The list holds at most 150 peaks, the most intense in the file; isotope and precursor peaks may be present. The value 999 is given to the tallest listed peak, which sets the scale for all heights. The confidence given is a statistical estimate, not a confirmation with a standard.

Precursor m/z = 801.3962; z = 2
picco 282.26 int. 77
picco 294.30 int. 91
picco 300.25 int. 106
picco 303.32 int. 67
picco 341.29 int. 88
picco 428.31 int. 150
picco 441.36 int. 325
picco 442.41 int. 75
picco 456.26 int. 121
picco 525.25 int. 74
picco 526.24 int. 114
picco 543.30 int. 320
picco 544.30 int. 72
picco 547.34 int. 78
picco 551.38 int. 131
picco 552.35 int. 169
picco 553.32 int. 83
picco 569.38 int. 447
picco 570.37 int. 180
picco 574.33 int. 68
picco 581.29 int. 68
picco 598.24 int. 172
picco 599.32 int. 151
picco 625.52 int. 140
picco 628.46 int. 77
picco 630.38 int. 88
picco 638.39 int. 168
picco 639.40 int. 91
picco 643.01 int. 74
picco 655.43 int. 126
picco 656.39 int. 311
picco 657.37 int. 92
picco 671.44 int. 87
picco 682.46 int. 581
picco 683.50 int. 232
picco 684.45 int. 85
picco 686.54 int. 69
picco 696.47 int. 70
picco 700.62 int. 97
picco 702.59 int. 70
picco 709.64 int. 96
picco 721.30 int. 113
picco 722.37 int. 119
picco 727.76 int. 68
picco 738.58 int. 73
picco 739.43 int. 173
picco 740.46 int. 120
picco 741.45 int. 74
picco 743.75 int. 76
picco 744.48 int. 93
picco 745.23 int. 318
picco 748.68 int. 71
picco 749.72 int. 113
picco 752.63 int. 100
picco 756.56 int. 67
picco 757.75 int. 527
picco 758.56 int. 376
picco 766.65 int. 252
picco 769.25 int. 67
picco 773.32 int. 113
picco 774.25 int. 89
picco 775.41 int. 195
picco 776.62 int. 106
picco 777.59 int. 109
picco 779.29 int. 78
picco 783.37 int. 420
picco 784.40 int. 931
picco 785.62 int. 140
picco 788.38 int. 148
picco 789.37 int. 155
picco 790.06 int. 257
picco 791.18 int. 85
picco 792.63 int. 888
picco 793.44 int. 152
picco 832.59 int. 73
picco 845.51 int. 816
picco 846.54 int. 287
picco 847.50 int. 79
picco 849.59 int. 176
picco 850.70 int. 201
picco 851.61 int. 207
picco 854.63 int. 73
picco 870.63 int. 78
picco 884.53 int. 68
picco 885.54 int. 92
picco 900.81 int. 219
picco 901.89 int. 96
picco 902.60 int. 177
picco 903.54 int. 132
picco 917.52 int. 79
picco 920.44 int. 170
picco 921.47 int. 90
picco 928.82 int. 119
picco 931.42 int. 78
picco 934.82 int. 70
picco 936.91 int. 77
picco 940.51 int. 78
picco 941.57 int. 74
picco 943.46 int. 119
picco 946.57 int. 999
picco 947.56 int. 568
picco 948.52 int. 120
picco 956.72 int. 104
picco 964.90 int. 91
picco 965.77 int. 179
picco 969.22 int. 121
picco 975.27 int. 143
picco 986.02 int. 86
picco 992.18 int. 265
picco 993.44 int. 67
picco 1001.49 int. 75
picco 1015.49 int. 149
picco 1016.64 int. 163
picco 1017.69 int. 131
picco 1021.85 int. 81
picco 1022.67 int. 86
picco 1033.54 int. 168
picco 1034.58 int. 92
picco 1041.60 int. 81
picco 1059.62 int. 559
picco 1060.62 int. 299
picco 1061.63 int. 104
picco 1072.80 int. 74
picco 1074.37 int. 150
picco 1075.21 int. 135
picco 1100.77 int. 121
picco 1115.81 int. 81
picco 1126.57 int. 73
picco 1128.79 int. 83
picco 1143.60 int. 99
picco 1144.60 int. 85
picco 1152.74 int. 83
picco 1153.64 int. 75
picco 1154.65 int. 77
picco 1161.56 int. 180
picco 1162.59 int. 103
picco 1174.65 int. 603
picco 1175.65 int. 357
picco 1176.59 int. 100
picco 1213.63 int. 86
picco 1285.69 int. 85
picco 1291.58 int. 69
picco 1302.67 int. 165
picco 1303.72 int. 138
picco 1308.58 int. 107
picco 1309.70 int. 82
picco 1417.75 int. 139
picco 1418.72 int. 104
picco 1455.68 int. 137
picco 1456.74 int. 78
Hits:
1. SPDQDLTYLQFFK, almost certain
Share of listed intensity explained: 49%; Cleavages seen: 12 of 12; Stretches of unproven order: none
Explained peaks: y7+ = 946.57, parent-H2O++ = 792.63, y6+ = 845.51, y9+ = 1174.65, y5+ = 682.46, y7+ isotope = 947.56, y8+ = 1059.62, y12++ = 757.75, y4+ = 569.38, y9+ isotope = 1175.65, y3+ = 441.36, b5+ = 543.30, b6+ = 656.39, y8+ isotope = 1060.62, y6+ isotope = 846.54, y5+ isotope = 683.50, y4+ isotope = 570.37, b10+ = 1161.56, b7-H2O+ = 739.43, b8+ = 920.44, y4-NH3+ = 552.35, b9+ = 1033.54, y10+ = 1302.67, b4+ = 428.31, b9-H2O+ = 1015.49, y11+ = 1417.75, y10+ isotope = 1303.72, b12+ = 1455.68, y4-H2O+ = 551.38, b5-NH3+ = 526.24, b11+ = 1308.58, b3+ = 300.25, y11+ isotope = 1418.72, b10+ isotope = 1162.59, b10-H2O+ = 1143.60, y11++ = 709.64, b6+ isotope = 657.37, b9+ isotope = 1034.58, y2+ = 294.30, b8+ isotope = 921.47, y10-NH3+ = 1285.69, y4-NH3+ isotope = 553.32, b11+ isotope = 1309.70, y8-H2O+ = 1041.60, b12+ isotope = 1456.74, b3-H2O+ = 282.26, a6+ = 628.46, y3+ isotope = 442.41, b5-H2O+ = 525.25, b5+ isotope = 544.30, b11-NH3+ = 1291.58

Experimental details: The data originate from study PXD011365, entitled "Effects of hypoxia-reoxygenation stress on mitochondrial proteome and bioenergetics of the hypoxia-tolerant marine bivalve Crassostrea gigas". Taxonomy: Magallana gigas. Sample details: material: gill mitochondria; extract: phosphoprotein-enriched mitochondrial proteins. Proteins were subjected to digestion with trypsin. Fragment masses are of low resolution, good to about 0.5 m/z.